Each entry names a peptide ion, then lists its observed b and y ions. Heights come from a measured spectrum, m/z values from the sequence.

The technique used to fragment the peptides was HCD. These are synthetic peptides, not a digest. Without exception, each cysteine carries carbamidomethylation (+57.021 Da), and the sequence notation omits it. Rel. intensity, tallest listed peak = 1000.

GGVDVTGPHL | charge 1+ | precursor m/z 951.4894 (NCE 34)
214.119=76 (b3+);269.161=856 (y2+);329.146=295 (b4+);366.214=1000 (y3+);423.235=923 (y4+)
524.283=791 (y5+);529.262=55 (b6+);586.283=47 (b7+);623.351=433 (y6+);738.378=136 (y7+)
820.395=283 (b9+)

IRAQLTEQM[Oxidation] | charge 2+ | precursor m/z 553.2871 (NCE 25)
166.053=913 (y1+);270.192=105 (b2+);294.112=366 (y2+);341.230=31 (b3+);342.214=26 (b6++)
406.735=53 (b7++);423.154=71 (y3+);469.288=237 (b4+);470.764=81 (b8++);524.202=217 (y4+)
582.372=625 (b5+);637.286=86 (y5+);683.420=576 (b6+);812.462=936 (b7+);836.382=62 (y7+)
940.521=1000 (b8+);992.483=20 (y8+)

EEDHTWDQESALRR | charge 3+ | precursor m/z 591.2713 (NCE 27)
175.119=116 (y1+);222.656=6 (y3++);258.174=12 (y4++);259.092=58 (b2+);301.690=238 (y5++)
331.220=9 (y2+);366.212=16 (y6++);374.119=16 (b3+);430.241=783 (y7++);444.304=14 (y3+)
457.170=7 (b7++);487.754=155 (y8++);511.178=96 (b4+);515.341=22 (y4+);521.199=9 (b8++)
580.794=631 (y9++);602.373=50 (y5+);612.226=85 (b5+);629.236=6 (b10++);631.318=1000 (y10++)
699.847=343 (y11++);731.416=6 (y6+);757.361=473 (y12++);798.305=12 (b6+);799.348=83 (b13++)
821.882=50 (y13++);859.474=15 (y7+);913.332=113 (b7+);1041.391=8 (b8+);1170.433=21 (b9+)

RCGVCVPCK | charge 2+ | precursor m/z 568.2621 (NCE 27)
147.113=104 (y1+);307.143=81 (y2+);317.133=57 (b5++);317.139=57 (b2+);366.668=61 (b6++)
404.196=885 (y3+);415.194=23 (b7++);473.229=52 (b4+);495.209=6 (b8++);503.265=32 (y4+)
633.260=129 (b5+);663.295=18 (y5+);732.328=1000 (b6+);819.385=9 (y7+);829.381=16 (b7+)
979.416=24 (y8+);989.411=146 (b8+)

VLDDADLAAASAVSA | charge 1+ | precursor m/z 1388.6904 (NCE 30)
328.187=177 (b3+);443.214=215 (b4+);514.251=378 (b5+);629.278=1000 (b6+);742.362=604 (b7+)
813.399=907 (b8+);884.436=828 (b9+);955.473=423 (b10+)

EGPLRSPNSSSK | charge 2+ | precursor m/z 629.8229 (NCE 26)
147.113=154 (y1+);234.145=379 (y2+);321.177=41 (y3+);408.209=48 (y4+);469.738=219 (b9++)
536.791=150 (y10++);553.309=62 (b5+);556.770=38 (b11++);565.302=1000 (y11++);619.305=61 (y6+)
706.337=74 (y7+);938.469=182 (b9+);1025.501=175 (b10+);1112.533=157 (b11+)

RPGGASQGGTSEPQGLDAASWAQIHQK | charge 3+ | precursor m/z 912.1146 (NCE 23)
147.113=62 (y1+);254.161=24 (b2+);275.171=145 (y2+);412.230=277 (y3+);435.215=28 (b10++)
455.748=25 (y7++);478.731=27 (b11++);499.264=78 (y8++);525.314=110 (y4+);534.783=85 (y9++)
543.252=118 (b12++);570.301=160 (y10++);591.779=39 (b13++);627.815=99 (y11++);653.373=137 (y5+)
654.332=56 (b7+);655.808=134 (b14++);684.319=283 (b15++);711.353=36 (b8+);712.868=141 (y13++)
724.410=285 (y6+);740.861=216 (b16++);768.375=40 (b9+);798.374=253 (b17++);825.423=1000 (y15++)
833.893=321 (b18++);869.411=365 (b19++);869.422=365 (b10+);889.945=53 (y16++);910.489=195 (y7+)
933.461=24 (y17++);956.454=99 (b11+);997.521=458 (y8+);1005.967=47 (b21++);1041.485=74 (b22++)
1068.558=222 (y9+);1085.497=859 (b12+);1105.515=89 (b23++);1139.596=117 (y10+);1162.057=96 (b24++)
1230.586=87 (b25++);1241.091=25 (y25++);1254.623=235 (y11+);1294.615=43 (b26++);1310.608=66 (b14+)
1367.707=65 (y12+);1424.728=97 (y13+);1480.714=30 (b16+);1595.741=46 (b17+);1649.839=70 (y15+)

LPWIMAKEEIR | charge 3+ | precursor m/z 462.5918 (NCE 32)
175.119=328 (y1+);211.144=115 (b2+);288.203=230 (y2+);337.695=156 (y5++);373.214=136 (y6++)
397.223=351 (b3+);417.246=305 (y3+);438.734=462 (y7++);495.276=692 (y8++);546.288=720 (y4+)
549.786=34 (b9++);588.316=752 (y9++);636.842=523 (y10++);674.383=349 (y5+);745.420=577 (y6+)
876.461=1000 (y7+);989.545=483 (y8+);1175.624=82 (y9+)

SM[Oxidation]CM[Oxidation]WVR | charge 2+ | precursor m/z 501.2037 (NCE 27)
175.119=314 (y1+);235.075=335 (b2+);274.187=131 (y2+);384.170=144 (y5++);395.105=68 (b3+)
457.688=206 (y6++);460.267=196 (y3+);542.141=46 (b4+);607.302=174 (y4+);728.220=39 (b5+)
767.333=1000 (y5+);827.288=31 (b6+);914.368=13 (y6+)

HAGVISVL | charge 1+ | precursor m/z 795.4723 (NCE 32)
209.103=703 (b2+);231.170=22 (y2+);266.125=358 (b3+);318.202=16 (y3+);365.193=1000 (b4+)
478.277=477 (b5+);565.309=225 (b6+);664.378=139 (b7+)